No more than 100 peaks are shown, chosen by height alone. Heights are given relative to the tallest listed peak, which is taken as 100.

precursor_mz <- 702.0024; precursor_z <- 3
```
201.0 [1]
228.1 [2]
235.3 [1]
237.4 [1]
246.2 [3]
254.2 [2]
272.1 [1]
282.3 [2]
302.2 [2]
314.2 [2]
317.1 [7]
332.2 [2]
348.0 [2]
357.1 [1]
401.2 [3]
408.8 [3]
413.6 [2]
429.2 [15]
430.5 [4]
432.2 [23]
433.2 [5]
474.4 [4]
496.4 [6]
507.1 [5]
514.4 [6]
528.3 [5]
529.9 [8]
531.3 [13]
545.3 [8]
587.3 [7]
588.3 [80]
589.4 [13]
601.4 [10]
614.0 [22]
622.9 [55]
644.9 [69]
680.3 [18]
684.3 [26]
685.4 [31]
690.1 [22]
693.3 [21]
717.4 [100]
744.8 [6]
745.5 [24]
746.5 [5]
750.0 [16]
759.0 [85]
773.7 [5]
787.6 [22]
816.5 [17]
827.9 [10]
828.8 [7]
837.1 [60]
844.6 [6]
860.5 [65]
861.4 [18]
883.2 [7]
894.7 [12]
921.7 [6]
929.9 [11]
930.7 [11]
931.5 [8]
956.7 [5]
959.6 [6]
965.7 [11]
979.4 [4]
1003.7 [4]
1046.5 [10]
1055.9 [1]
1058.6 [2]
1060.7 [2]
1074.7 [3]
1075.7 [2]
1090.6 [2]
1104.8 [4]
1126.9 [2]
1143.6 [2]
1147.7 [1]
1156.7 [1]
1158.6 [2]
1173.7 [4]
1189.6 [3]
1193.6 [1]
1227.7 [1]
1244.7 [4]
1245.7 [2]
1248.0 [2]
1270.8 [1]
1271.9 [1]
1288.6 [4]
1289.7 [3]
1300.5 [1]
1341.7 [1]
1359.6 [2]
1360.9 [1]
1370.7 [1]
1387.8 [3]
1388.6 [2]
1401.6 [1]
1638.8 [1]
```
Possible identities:
* RLGFAEADPTDDVEGVDAAR: near certain
PTMs: none
Chemical formula: C88H138N26O34
Monoisotopic mass: 2102.9869 Da
Precursor error: -0.7 ppm
Bond coverage: 13 of 19
Protein match: Homoserine dehydrogenase (metL, A0A0H3K8E1)
Species: Staphylococcus aureus
Observed mass: 2102.985 Da
Order not fixed by the main ion series: R1-F4, E6-A7, P9-T10, A19-R20
Explained peaks:
| m/z | ion |
|---|---|
| 246.2 | y2 |
| 317.1 | y3 |
| 408.8 | y8^2 |
| 432.2 | y4 |
| 433.2 | y4 iso1 |
| 474.4 | b4 |
| 514.4 | y5-NH3 |
| 528.3 | b5-NH3 |
| 529.9 | b10^2 |
| 531.3 | y5 |
| 545.3 | b5 |
| 587.3 | b11^2 |
| 588.3 | y6 |
| 589.4 | y6 iso1 |
| 614.0 | y12-H2O^2 |
| 622.9 | y12^2 |
| 644.9 | b12^2 |
| 680.3 | y13^2 |
| 685.4 | b13-H2O^2 |
| 717.4 | y7 |
| 745.5 | b7 |
| 746.5 | b7 iso1 |
| 750.0 | b14-H2O^2 |
| 759.0 | b14^2 |
| 787.6 | b15^2 |
| 816.5 | y8 |
| 827.9 | b16-H2O^2 |
| 837.1 | b16^2 |
| 860.5 | b8 |
| 861.4 | b8 iso1 |
| 894.7 | b17^2 |
| 929.9 | b18^2 |
| 931.5 | y9 |
| 965.7 | b19^2 or y19-H2O^2 |
| 1046.5 | y10 |
| 1058.6 | b10 |
| 1173.7 | b11 |
| 1244.7 | y12 |
| 1245.7 | y12 iso1 |
| 1288.6 | b12 |
| 1289.7 | b12 iso1 |
| 1359.6 | y13 |
| 1387.8 | b13 |
| 1388.6 | b13 iso1 |

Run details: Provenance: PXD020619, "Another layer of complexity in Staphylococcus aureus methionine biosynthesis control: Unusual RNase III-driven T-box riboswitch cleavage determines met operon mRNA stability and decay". The sample was taken from Staphylococcus aureus subsp. aureus str. Newman. Experimental condition: strain: Newman; material: cells; medium: chemically defined medium without methionine; treatment: methionine addition after methionine deprivation; dose: 10 mM methionine. Digest: trypsin. MS2 resolution: low (0.5 m/z tolerance).